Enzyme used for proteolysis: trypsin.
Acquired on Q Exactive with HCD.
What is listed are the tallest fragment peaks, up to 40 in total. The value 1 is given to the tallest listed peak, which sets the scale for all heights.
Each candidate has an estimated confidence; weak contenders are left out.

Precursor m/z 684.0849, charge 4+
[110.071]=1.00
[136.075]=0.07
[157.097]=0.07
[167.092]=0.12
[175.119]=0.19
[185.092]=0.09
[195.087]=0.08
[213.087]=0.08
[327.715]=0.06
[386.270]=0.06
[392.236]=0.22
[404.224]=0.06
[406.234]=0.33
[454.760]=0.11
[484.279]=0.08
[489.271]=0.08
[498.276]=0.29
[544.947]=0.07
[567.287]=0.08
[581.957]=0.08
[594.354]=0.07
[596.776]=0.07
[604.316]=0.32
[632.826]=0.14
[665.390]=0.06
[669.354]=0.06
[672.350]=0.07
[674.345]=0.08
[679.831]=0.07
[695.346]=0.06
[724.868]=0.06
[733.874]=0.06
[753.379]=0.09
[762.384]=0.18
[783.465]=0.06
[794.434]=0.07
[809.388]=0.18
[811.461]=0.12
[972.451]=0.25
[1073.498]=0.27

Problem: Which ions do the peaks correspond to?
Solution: 110.07 (imm(H)) | 136.08 (imm(Y)) | 157.10 (int. PS-CO) | 167.09 (int. GH-CO) | 175.12 (y1) | 185.09 (int. PS) | 195.09 (int. GH) | 213.09 (int. PD) | 386.27 (b1) | 404.22 (y3) | 406.23 (b6 2+) | 454.76 (b7 2+) | 489.27 (b8-H2O 2+) | 498.28 (b8 2+) | 567.29 (y4) | 594.35 (b4-NH3) | 596.78 (y9-H2O 2+) | 604.32 (b10 2+) | 632.83 (b11 2+) | 665.39 (b5-NH3) | 674.35 (b12-H2O 2+) | 679.83 (precursor-NH3 4+) | 695.35 (y5) | 724.87 (b13-H2O 2+) | 733.87 (b13 2+) | 753.38 (b14-H2O 2+) | 762.38 (b14 2+) | 783.47 (a6) | 794.43 (b6-NH3) | 809.39 (y6) | 811.46 (b6) | 972.45 (y7) | 1073.50 (y8)

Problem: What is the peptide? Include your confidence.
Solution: (tmt)-RPGAAEPSPDGTTGHTYNQYTQR (confidence 99%)

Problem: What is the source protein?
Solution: Fibronectin (Fn1, P11276), residues 2425 to 2447.

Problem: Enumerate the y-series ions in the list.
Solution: y1, y3, y4, y5, y6, y7 and y8.

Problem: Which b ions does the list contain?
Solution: b1, b6, b7, b8, b10, b11, b13 and b14.